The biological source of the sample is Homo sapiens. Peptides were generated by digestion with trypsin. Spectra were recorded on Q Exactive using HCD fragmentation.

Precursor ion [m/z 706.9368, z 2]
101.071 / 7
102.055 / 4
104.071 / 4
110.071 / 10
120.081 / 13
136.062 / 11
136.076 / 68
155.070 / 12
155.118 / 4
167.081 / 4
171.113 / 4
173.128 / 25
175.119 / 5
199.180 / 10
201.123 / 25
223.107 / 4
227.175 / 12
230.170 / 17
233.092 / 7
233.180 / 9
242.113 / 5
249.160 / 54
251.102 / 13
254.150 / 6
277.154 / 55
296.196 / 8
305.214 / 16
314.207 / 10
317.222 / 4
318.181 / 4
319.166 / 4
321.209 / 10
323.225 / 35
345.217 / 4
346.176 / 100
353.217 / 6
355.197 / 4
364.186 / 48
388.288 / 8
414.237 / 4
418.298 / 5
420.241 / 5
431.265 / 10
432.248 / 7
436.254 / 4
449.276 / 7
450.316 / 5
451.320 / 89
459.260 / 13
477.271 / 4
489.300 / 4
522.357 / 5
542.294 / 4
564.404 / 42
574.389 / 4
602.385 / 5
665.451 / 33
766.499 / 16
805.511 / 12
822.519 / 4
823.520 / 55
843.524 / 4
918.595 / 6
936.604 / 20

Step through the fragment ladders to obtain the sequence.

The 2+ precursor at m/z 706.9368 corresponds to a neutral mass of 1411.859 Da.

With water plus a proton (19.018) as the starting point, the y ladder from the C-terminus reads:
y1 451.320: +432.302 = K(+304.21)
y2 564.404: +113.084 = L/I
y3 665.451: +101.047 = T
y4 766.499: +101.048 = T
y5 823.520: +57.021 = G
y6 936.604: +113.084 = L/I
How far from the last y ion to MH+? 476.26 = residues not identified by this step

b series, N-terminal residue first, counted from a proton (1.007):
b2 277.154: +276.147 = a gap that fits L/I + Y (order open)
b3 364.186: +87.032 = S
b4 477.271: +113.085 = L/I

What the steps support is <276.147>SLLGTTLK(+304.21); they leave the rest open. L stands for leucine or isoleucine, which have the same mass.

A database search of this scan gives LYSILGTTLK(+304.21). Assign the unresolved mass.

LY accounts for the 276.147 gap (calc. 276.147).
Its calculated mass is 1411.861 Da, and the precursor gives 1411.859.

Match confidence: 99%
Peaks accounted for: 136.076 -> immonium Y | 171.113 -> int. LG | 173.128 -> int. SI-28 | 199.180 -> int. IL-28 | 201.123 -> int. SI | 223.107 -> int. YS-28 | 227.175 -> int. IL | 233.092 -> int. YS-18 | 249.160 -> a(2) | 251.102 -> int. YS | 277.154 -> b(2) | 296.196 -> int. SIL-18 | 305.214 -> tag ion | 314.207 -> int. SIL | 346.176 -> b(3)-18 | 364.186 -> b(3) | 449.276 -> a(4) | 451.320 -> y(1) | 459.260 -> b(4)-18 | 477.271 -> b(4) | 564.404 -> y(2) | 665.451 -> y(3) | 766.499 -> y(4) | 805.511 -> y(5)-18 | 823.520 -> y(5) | 918.595 -> y(6)-18 | 936.604 -> y(6)